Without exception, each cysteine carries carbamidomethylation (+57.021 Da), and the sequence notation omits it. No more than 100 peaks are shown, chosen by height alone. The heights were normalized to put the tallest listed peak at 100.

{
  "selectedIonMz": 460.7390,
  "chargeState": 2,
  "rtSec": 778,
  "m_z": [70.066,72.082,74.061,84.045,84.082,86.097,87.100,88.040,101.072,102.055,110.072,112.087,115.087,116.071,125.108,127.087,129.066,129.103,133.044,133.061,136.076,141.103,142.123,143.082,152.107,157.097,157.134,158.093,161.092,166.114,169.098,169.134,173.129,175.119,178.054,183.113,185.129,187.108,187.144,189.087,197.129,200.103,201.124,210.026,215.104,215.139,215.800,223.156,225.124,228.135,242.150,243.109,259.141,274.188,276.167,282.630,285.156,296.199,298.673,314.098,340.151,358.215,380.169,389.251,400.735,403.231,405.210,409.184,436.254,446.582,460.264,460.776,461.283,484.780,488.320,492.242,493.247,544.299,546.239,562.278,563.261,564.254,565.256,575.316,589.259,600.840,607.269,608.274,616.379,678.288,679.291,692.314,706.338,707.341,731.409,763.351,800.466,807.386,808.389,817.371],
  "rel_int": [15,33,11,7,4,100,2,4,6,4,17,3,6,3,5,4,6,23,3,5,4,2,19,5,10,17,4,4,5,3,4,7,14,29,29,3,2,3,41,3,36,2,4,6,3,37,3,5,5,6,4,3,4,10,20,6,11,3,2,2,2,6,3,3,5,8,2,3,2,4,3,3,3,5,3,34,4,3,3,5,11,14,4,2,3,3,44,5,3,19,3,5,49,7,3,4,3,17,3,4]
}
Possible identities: {"LTVDSETR": "99%"}
Mods: none
Precursor error: +2.6 ppm
Share of listed intensity explained: 56%
Backbone bonds with an ion: 7 of 7
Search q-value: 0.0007
Protein match: Cupin type-2 domain-containing protein (NITINOP_0099, A0A0S4KKZ9)
Location: 68-75
Species: Candidatus Nitrospira
Residues whose order the peaks leave open: none
Assignments: y_1+ at 175.119, y_2+ at 276.167, y_3+ at 405.210, y_4+ at 492.242, y_5+ at 607.269, y_6+ at 706.338, y_7+ at 807.386, b_2+ at 215.139, y_1-NH3+ at 158.093, y_2-NH3+ at 259.141, y_5-H2O+ at 589.259, b_2-H2O+ at 197.129, b_3-H2O+ at 296.199, a_2+ at 187.144, internal TV-CO at 173.129, internal TV-H2O at 183.113, internal VD-CO at 187.108, internal TV at 201.124, internal VD at 215.104, immonium V at 72.082, immonium T at 74.061, immonium E-H2O at 84.045, immonium L/I at 86.097, immonium D at 88.040, immonium E at 102.055, immonium R-NH3 at 112.087, immonium L/I 13C at 87.100, y_4+ 13C at 493.247, y_5+ 13C at 608.274, y_6+ 13C at 707.341, y_7+ 13C at 808.389

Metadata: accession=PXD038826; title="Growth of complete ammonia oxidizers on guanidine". Sample from Candidatus Nitrospira inopinata. Digestion protease: trypsin. Fragmentation: HCD; instrument: Q Exactive HF.